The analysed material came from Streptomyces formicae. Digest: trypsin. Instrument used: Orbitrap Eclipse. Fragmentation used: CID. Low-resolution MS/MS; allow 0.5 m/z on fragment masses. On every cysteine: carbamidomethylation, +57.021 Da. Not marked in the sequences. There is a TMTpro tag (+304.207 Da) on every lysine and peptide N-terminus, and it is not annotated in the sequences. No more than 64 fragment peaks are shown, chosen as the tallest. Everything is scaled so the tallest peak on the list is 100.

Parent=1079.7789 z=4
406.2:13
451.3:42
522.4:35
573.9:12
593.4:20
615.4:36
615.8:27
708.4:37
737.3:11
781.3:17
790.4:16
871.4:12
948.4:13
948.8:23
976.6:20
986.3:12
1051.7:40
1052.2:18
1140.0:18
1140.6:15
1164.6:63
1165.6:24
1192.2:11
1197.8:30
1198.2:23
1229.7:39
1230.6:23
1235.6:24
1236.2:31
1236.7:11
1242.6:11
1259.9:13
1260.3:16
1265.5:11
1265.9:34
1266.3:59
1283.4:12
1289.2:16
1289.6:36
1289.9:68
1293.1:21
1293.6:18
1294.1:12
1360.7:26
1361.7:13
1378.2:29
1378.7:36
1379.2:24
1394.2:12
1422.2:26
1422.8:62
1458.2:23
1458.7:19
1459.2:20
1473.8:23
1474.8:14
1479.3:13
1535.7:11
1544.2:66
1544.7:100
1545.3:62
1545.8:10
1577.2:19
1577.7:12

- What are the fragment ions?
  406.2	b(1)
451.3	y(1)
522.4	y(2)
593.4	y(3)
615.4	y(8) 2+
708.4	y(4)
781.3	y(11) 2+
790.4	b(5)
871.4	y(5)
948.8	y(21) 3+
976.6	b(6)
986.3	y(22) 3+
1051.7	y(24) 3+
1140.0	y(15) 2+
1164.6	b(8)
1165.6	b(8) M+1
1229.7	y(8)
1230.6	y(8) M+1
1235.6	b(18) 2+
1293.1	b(19) 2+
1360.7	b(10)
1361.7	b(10) M+1
1378.2	b(21) 2+
1422.2	y(21) 2+
1458.2	b(22) 2+
1473.8	b(11)
1474.8	b(11) M+1
1535.7	b(24)-NH3 2+ or b(24)-H2O 2+
1544.2	b(24) 2+
1577.2	y(24) 2+

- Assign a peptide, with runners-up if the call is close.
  {"TPATDWTSPVLGDDGGYKDGLCGDPCTYDAAK": "near certain"}

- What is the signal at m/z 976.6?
  For m/z 976.6, the assignment is b(6): the first 6 residues (TPATDW), charge 1+.

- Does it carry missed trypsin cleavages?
  Missed sites: 1, after K18.